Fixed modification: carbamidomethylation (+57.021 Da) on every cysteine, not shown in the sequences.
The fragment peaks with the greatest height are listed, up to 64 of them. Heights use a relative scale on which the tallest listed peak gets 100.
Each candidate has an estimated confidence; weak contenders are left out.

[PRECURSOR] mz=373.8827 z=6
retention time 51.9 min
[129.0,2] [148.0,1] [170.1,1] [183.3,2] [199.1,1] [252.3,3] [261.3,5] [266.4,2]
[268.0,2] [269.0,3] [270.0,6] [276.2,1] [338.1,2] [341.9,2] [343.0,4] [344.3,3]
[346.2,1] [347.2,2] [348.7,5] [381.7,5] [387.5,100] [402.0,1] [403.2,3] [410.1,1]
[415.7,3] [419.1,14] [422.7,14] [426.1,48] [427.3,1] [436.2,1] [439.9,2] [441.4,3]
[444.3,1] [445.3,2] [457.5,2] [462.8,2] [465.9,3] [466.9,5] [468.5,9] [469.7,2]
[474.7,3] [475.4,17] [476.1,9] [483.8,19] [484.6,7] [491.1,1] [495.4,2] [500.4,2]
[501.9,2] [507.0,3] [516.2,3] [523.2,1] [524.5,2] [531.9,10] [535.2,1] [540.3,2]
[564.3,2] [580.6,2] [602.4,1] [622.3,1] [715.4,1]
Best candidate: LNHLASTVKDPLAKKAFQKE
Est. probability: 99%
Alternative assignments: none found
PTMs: none
Formula: C101H168N28O29
Matched intensity: 41%
Cleavages seen: 5 of 19
Protein match: Probable UTP--glucose-1-phosphate uridylyltransferase (fyu1, P78811)
Protein's organism: Schizosaccharomyces pombe
Order not shown by the fragments: L1-H3, L4-V8, K9-D10, P11-L12, K14-E20
Identified fragments:
m/z 439.9: y7++
m/z 475.4: y8++
m/z 387.5: y10+++
m/z 468.5: y12+++
m/z 183.3: b3++
m/z 419.1: b8++
m/z 347.2: b3-H2O

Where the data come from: Material from Schizosaccharomyces pombe OY26 was analysed. The sample: strain: oy26; material: whole cell lysate; extract: in-gel digest with GluC. Proteins were subjected to digestion with Glu-C. Fragment spectra were generated by CID and measured on LTQ Orbitrap Elite. Fragment tolerance: 0.5 m/z.